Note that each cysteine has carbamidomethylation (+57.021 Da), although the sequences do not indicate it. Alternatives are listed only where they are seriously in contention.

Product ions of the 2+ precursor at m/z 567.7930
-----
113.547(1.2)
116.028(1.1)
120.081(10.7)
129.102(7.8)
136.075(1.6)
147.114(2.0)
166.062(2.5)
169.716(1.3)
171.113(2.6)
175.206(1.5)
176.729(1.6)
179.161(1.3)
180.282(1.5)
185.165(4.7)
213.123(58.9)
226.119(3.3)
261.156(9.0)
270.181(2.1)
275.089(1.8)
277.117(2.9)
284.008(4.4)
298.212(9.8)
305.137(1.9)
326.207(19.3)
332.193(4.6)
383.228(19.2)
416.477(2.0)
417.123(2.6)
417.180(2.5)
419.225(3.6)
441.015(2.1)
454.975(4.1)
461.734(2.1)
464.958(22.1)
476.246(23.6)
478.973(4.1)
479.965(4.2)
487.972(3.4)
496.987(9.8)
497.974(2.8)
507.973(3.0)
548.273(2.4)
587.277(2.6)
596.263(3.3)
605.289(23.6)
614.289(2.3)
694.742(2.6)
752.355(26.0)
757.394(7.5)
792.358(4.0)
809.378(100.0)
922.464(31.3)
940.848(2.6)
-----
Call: (+42.01)-AVLGFEGSANK
Estimated confidence: 99%
Formula: C50H79N13O17
Precursor mass error: -0.2 ppm
Intensity explained: 76%
Protein: tRNA N6-adenosine threonylcarbamoyltransferase (OSGEP, Q9NPF4)
Measured neutral mass: 1133.571 Da
Fragment ions:
m/z 147.11: y1
m/z 261.16: y2
m/z 332.19: y3
m/z 419.23: y4
m/z 476.25: y5
m/z 605.29: y6
m/z 752.36: y7
m/z 809.38: y8
m/z 922.46: y9
m/z 461.73: y9(2+)
m/z 213.12: b2
m/z 326.21: b3
m/z 383.23: b4
m/z 129.10: y1-18
m/z 587.28: y6-18
m/z 792.36: y8-17
m/z 298.21: a3
m/z 171.11: int(LG)
m/z 270.18: int(VLG)
m/z 277.12: int(FE)
m/z 120.08: imm(F)

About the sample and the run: The sample derives from Homo sapiens. The experiment used HCD for fragmentation.